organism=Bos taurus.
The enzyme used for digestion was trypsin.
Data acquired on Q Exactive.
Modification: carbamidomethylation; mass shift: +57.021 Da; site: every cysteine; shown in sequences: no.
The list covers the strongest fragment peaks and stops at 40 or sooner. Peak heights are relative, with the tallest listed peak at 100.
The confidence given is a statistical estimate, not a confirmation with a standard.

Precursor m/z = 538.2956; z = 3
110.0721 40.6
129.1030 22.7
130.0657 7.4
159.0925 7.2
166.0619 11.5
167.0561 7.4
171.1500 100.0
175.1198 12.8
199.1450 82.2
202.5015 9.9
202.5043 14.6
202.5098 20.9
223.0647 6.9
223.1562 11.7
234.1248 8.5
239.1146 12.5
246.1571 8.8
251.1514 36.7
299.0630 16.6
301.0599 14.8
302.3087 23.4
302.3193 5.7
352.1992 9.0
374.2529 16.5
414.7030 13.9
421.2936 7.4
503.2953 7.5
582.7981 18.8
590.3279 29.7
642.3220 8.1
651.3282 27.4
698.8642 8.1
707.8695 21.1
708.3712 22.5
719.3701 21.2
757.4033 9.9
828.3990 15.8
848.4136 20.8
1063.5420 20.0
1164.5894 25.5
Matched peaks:
a2 171.1500
b2 199.1450
immonium H 110.0721
internal LH 251.1514
y5 590.3279
y11^2 651.3282
y10 1164.5894
y12^2 13C 708.3712
y6 719.3701
y12^2 707.8695
y7 848.4136
y9 1063.5420
y10^2 582.7981
y3 374.2529
y1 175.1198
internal HT 239.1146
internal LH-CO 223.1562
y13^2 757.4033
internal LHT 352.1992
y2 246.1571
y12-H2O^2 698.8642
y11-H2O^2 642.3220
y4 503.2953
Interpretation: VVLHTSKEESEKAR (very strong)
Modifications: none; Formula: C68H117N21O24; Theoretical neutral mass: 1611.8580 Da; Precursor error: +4.3 ppm; Explained intensity: 73%; Cleavages seen: 12 of 13; From protein: Protein-arginine deiminase (PADI6, A0AAA9TGP5); Location: 198-211; Protein's organism: Bos taurus; Precursor neutral mass: 1611.865 Da